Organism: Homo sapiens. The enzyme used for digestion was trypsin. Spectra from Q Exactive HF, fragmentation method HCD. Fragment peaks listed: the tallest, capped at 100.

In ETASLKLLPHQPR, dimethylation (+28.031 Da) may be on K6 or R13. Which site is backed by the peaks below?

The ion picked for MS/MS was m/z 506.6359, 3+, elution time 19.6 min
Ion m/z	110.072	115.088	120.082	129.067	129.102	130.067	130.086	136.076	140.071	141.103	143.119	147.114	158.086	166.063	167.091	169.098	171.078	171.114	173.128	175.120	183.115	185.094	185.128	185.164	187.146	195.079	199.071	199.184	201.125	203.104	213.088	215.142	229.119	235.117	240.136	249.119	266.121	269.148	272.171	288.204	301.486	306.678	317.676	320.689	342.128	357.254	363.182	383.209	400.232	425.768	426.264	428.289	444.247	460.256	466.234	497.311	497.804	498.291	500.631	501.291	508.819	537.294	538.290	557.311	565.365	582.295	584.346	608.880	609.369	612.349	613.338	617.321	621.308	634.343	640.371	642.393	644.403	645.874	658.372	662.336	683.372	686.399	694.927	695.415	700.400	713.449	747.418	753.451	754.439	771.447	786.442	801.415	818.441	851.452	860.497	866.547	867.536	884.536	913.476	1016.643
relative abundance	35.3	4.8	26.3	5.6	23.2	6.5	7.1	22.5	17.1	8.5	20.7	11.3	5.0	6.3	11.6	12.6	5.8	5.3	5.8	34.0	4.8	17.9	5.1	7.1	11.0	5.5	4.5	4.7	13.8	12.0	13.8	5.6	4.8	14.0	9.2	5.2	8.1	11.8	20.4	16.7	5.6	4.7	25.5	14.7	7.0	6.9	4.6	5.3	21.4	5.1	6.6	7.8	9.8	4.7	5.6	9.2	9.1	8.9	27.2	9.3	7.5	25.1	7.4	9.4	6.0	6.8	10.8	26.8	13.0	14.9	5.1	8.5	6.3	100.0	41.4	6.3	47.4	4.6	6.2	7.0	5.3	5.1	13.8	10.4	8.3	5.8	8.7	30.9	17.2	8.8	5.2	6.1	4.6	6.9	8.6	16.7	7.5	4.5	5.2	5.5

Ion(s) y1 at 175.120, y5++ at 317.676 and y5 at 634.343: match for K6, no match for R13. Site: K6. Peptide: ETASLK(+28.03)LLPHQPR.

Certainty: strong
Peak annotations: y5 at 634.343, y11++ at 644.403, b6-H2O at 640.371, Imm-H at 110.072, y1 at 175.120, b7-H2O at 753.451, prec-H2O+++ at 500.631, y10++ at 608.880, y5++ at 317.676, y4 at 537.294, y3 at 400.232, y2 at 272.171, b7-NH3 at 754.439, b8-H2O at 866.547, b6-H2O++ at 320.689, int PH at 235.117, y12++ at 694.927, int SL at 201.125, b2-H2O at 213.088, a2 at 203.104, y4++ at 269.148, b7 at 771.447, y6 at 747.418, y7 at 860.497, y5-NH3 at 617.321, int ASLK(+28.03) at 428.289, y8++ at 508.819, b6 at 658.372, y9++ at 565.365, int SL-CO at 173.128, y8 at 1016.643, y3-NH3 at 383.209, y12-NH3++ at 686.399, int SL-H2O at 183.115, b8 at 884.536